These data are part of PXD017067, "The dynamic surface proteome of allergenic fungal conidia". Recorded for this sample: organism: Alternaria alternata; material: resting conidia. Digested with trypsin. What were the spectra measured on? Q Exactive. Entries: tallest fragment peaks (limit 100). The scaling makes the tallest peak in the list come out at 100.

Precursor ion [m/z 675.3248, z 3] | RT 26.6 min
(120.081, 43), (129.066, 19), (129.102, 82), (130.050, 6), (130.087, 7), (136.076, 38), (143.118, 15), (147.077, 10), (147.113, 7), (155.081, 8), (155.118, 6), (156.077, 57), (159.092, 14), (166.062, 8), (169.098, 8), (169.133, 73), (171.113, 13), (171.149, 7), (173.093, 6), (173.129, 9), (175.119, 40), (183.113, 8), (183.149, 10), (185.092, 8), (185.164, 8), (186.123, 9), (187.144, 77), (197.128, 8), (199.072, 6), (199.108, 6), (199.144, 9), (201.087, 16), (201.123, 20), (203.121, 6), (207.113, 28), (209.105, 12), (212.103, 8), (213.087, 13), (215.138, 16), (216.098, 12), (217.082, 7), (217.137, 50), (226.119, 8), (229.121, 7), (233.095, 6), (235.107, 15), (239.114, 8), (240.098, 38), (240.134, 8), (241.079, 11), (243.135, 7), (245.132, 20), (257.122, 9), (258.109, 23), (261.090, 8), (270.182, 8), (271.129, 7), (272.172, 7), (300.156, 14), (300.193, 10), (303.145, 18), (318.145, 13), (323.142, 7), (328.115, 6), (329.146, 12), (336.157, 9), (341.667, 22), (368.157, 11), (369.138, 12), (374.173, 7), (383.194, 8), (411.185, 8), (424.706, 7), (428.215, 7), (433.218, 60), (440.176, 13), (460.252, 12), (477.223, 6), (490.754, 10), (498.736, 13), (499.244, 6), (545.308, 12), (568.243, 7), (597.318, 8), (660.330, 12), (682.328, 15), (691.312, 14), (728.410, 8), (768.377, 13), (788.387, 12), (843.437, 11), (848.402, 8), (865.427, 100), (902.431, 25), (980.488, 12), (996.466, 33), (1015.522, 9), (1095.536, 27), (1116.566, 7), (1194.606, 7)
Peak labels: 175.119 -> y1, 217.137 -> a2, 245.132 -> b2, 270.182 -> internal AVV, 300.156 -> internal EAV, 329.146 -> internal QEA, 374.173 -> b3, 424.706 -> y8-NH3(2+), 428.215 -> internal QEAV, 433.218 -> y8(2+), 460.252 -> y4, 477.223 -> internal PGNHA, 498.736 -> y9(2+), 768.377 -> y7, 848.402 -> y8-NH3, 865.427 -> y8, 996.466 -> y9, 1095.536 -> y10, 1194.606 -> y11
Possible peptides: {"LMEQQEAVVMPGNHAVDR": 0.99}
Molecular formula: C84H138N26O28S2
Bonds covered: 9 of 17
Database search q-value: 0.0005
From protein: RNA polymerase II degradation factor 1 (AA0117_g1699, A0A177DAM8)
Neutral mass: 2022.953 Da
Order not shown by the fragments: L1-M2, Q4-A7, G12-H14, A15-D17